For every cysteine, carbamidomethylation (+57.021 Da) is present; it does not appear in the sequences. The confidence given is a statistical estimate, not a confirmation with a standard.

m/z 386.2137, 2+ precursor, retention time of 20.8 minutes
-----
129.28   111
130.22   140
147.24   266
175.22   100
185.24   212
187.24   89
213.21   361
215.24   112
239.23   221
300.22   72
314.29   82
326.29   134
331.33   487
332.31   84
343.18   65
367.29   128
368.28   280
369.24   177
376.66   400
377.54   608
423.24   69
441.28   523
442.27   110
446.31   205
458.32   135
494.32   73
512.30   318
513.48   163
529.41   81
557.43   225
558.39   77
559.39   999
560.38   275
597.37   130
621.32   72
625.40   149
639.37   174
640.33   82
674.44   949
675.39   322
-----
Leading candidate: PDLDAIK
Est. probability: 99%
Next best: none in contention
Molecular formula: C34H58N8O12
Monoisotopic mass: 770.4174 Da
Precursor error: -5.9 ppm
Explained intensity: 68%
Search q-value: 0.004
Protein match: CUGBP Elav-like family member 1 (CELF1, Q92879)
Residues: 11-17
Residues whose order the peaks leave open: none
Peak annotations: 147.24 y1, 185.24 a2, 213.21 b2, 314.29 y3-NH3, 326.29 b3, 331.33 y3, 377.54 parent-H2O++, 423.24 b4-H2O, 441.28 b4, 442.27 b4 iso1, 446.31 y4, 494.32 b5-H2O, 512.30 b5, 559.39 y5, 560.38 y5 iso1, 597.37 a6, 625.40 b6, 674.44 y6, 675.39 y6 iso1

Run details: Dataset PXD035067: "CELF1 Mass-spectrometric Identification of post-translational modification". organism=Homo sapiens. The study asks how phosphorylation controls the stability of the RNA-binding protein CELF1 during epithelial-to-mesenchymal transition of breast epithelial cells. GFP-tagged CELF1 was expressed in MCF-10A cells treated with TGF-beta and the proteasome inhibitor MG-132, pulled down with GFP-trap, gel-purified and digested separately with trypsin or chymotrypsin to map post-translational modification sites. Conditions of this sample: strain: MCF-10A; material: cells, GFP-CELF1 immunoprecipitate gel band; genotype: overexpression of GFP-tagged wild-type CELF1; extract: trypsin digest. Digestion protease: trypsin. Precursors were fragmented using CID; instrument: Orbitrap Fusion Lumos. Low-resolution MS/MS; allow 0.5 m/z on fragment masses.